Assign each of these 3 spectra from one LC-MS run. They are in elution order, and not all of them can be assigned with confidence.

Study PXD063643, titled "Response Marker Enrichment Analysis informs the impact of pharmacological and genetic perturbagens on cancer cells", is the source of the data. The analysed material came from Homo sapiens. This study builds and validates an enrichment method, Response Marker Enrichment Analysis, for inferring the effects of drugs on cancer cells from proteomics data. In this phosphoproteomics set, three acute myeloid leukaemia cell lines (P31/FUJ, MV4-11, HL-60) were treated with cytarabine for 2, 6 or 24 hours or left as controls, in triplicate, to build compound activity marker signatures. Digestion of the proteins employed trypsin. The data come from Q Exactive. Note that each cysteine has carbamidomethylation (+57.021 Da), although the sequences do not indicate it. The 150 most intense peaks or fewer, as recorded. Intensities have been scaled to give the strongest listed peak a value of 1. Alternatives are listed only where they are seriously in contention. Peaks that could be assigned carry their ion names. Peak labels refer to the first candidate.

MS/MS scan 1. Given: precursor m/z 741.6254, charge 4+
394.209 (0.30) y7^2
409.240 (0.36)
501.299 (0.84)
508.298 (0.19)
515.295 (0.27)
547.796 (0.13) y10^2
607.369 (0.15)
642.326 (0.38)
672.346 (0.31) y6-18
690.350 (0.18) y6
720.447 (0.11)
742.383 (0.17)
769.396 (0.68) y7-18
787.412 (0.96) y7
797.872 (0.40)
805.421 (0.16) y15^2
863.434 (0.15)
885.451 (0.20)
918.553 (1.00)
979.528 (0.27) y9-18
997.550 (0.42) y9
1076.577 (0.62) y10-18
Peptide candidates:
1) VSKPS[Phospho]QLQAHTPASQQTPPLPPYASPR	0.15
2) VSKPSQLQAHT[Phospho]PASQQTPPLPPYASPR	0.15
3) VS[Phospho]KPSQLQAHTPASQQTPPLPPYASPR	0.10
4) VSKPSQLQAHTPASQQT[Phospho]PPLPPYASPR	0.10
5) something else	0.50

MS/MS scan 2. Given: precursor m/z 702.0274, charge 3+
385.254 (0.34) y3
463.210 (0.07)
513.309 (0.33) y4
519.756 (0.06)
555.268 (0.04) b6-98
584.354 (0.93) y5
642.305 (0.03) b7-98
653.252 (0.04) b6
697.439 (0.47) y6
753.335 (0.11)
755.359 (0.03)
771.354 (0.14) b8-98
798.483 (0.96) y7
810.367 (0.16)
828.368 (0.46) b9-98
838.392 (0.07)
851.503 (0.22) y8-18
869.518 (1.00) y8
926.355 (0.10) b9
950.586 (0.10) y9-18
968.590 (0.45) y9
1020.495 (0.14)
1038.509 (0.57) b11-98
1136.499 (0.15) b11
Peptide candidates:
1) S[Phospho]ISLGDSEGPIVATLAQPLR	0.65
2) SIS[Phospho]LGDSEGPIVATLAQPLR	0.20
3) SISLGDS[Phospho]EGPIVATLAQPLR	0.15
Organism: Homo sapiens

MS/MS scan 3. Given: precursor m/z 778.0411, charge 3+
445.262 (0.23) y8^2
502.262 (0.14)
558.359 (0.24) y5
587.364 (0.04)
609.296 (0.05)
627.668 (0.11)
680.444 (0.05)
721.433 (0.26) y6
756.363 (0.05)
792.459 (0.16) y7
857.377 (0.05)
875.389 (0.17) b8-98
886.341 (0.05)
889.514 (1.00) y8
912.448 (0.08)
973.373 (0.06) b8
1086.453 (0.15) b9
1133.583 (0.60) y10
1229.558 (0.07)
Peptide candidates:
1) S[Phospho]LSQSFENLLDEPAYGLIQK	0.30
2) SLSQS[Phospho]FENLLDEPAYGLIQK	0.30
3) SLS[Phospho]QSFENLLDEPAYGLIQK	0.25